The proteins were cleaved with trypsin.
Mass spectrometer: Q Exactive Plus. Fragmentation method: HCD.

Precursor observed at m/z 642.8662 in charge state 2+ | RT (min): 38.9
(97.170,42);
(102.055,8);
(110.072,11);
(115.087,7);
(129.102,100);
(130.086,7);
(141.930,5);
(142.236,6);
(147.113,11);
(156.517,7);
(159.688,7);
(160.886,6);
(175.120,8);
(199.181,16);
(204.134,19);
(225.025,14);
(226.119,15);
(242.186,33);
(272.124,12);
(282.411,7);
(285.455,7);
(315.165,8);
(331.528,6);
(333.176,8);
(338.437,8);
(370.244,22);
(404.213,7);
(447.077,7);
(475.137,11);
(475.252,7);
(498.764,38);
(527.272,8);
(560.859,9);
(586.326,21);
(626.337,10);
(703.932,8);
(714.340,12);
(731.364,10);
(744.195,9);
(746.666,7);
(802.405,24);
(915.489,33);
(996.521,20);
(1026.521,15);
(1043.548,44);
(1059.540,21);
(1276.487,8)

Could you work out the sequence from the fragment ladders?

The neutral mass is 1283.718 Da for the 2+ precursor at m/z 642.8662.

The y-ion series, read from the C-terminus, with a start of 19.018 (water plus a proton):
y1 147.113: +128.095 = K
y2 204.134: +57.021 = G
y3 333.176: +129.042 = E
y4 404.213: +71.037 = A
y5 475.252: +71.039 = A
y7 731.364: +256.112 = tentatively Q + Q
y8 802.405: +71.041 = A
y9 915.489: +113.084 = L/I
y10 1043.548: +128.059 = Q
Final y -> MH+: 241.18 = perhaps K + L/I (order unknown)

b fragments, read from the N-terminus, starting with one proton (1.007):
b2 242.186: +241.179 = perhaps K + L/I (order unknown)
b3 370.244: +128.058 = Q

Reading, N- to C-terminus: [241.179]QLA[256.112]AAEGK (unresolved stretches are given as masses). Each L may be isoleucine.

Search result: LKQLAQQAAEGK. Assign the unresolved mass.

- LK: calculated 241.179, observed 241.179
- QQ: calculated 256.117, observed 256.112
Calculated mass 1283.720 Da; observed 1283.718 Da.

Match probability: 99%
Fragment ions: 147.113 = y1, 204.134 = y2, 333.176 = y3, 404.213 = y4, 475.252 = y5, 731.364 = y7, 802.405 = y8, 915.489 = y9, 1043.548 = y10, 586.326 = y11 2+, 242.186 = b2, 370.244 = b3, 129.102 = y1-H2O, 130.086 = y1-NH3, 315.165 = y3-H2O, 714.340 = y7-NH3, 1026.521 = y10-NH3, 272.124 = int. AAE, 102.055 = Imm-E